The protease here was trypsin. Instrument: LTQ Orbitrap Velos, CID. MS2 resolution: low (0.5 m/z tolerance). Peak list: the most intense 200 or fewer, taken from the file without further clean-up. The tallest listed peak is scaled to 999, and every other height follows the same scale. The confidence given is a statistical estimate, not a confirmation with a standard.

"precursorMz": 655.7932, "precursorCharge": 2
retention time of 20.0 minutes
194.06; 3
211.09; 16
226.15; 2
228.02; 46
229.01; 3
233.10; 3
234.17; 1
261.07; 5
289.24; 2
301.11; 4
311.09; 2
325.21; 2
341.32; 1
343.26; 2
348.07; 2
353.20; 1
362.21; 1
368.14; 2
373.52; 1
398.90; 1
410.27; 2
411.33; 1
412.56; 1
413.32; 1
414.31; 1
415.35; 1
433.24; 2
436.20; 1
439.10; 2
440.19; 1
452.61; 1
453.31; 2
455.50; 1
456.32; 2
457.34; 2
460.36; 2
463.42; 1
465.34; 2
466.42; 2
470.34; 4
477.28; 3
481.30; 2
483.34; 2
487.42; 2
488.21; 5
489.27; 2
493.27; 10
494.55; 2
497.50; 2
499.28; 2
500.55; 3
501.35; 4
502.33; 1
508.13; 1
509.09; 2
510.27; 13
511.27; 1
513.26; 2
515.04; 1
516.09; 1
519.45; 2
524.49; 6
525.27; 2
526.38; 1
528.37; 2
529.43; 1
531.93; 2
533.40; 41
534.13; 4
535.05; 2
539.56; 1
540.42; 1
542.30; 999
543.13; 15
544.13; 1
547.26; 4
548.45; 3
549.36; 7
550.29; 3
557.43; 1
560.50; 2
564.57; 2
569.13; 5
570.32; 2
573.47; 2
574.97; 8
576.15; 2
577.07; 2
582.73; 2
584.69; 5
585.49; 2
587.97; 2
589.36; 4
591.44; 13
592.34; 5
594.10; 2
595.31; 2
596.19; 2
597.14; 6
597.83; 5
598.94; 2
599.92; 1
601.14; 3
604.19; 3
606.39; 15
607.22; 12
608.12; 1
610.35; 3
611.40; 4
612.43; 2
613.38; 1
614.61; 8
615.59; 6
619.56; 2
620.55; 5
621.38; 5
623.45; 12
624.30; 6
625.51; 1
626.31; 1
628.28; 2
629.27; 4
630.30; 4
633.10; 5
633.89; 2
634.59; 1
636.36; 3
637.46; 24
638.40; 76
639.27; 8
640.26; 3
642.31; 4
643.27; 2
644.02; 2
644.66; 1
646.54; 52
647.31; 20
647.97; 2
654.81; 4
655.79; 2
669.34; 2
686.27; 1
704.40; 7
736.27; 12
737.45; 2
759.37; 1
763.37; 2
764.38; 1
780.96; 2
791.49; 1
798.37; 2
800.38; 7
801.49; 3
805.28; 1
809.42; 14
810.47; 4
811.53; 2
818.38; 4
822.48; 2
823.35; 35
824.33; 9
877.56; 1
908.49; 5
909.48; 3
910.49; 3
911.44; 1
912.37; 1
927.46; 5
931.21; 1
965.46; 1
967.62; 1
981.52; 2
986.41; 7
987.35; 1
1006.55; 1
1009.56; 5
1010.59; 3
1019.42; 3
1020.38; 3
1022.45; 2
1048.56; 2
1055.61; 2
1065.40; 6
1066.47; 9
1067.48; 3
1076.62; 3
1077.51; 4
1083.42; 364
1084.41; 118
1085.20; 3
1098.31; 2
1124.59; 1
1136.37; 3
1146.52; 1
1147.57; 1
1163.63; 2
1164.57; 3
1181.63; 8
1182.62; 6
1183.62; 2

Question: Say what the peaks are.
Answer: b2 = 228.02; y9-H2O^2 = 533.40; y9^2 = 542.30; y7 = 823.35; y7 iso1 = 824.33; y9 = 1083.42; y9 iso1 = 1084.41

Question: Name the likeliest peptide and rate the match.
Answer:
#1 VQPYSENGM[+15.9949]NR [confident]

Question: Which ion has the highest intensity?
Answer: The ion y9^2 gives the peak at m/z 542.30; it corresponds to the last 9 residues (PYSENGMNR), charge 2+.

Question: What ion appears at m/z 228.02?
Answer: Assignment for m/z 228.02: b2, i.e. the first 2 residues (VQ), charge 1+.

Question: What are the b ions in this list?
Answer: b2.

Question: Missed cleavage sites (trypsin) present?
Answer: Missed sites: 0.